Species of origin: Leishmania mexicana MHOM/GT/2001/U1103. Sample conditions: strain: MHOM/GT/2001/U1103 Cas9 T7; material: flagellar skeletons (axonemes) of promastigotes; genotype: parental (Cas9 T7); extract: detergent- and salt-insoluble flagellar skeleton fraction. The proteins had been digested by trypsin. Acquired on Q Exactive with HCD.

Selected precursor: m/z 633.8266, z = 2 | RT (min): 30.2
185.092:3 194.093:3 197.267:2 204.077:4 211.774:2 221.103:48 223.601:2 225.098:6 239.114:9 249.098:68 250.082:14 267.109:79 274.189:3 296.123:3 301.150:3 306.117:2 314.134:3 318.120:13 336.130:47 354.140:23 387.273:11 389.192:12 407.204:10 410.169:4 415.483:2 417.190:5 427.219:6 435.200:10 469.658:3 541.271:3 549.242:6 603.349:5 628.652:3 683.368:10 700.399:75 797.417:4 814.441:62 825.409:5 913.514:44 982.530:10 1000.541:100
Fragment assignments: 274.189 = y(2) +VR, 387.273 = y(3) +L, 603.349 = y(5) +SE, 700.399 = y(6) +P, 814.441 = y(7) +N, 913.514 = y(8) +V, 1000.541 = y(9) +S, 267.109 = b(2) +EH, 354.140 = b(3) +S, 683.368 = y(6)-NH3, 797.417 = y(7)-NH3, 982.530 = y(9)-H2O, 249.098 = b(2)-H2O, 336.130 = b(3)-H2O, 435.200 = b(4)-H2O, 549.242 = b(5)-H2O, 239.114 = a(2), 185.092 = internal-PS, 225.098 = internal-HS, 296.123 = internal-PSE-H2O, 301.150 = internal-SVN, 314.134 = internal-PSE, 427.219 = internal-PSEL
Call: EHSVNPSELVR
Chance of being right: 0.99
Formula: C53H87N17O19
Calculated mass: 1265.6364 Da
Intensity explained: 81%
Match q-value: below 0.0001
Taxon: Leishmania mexicana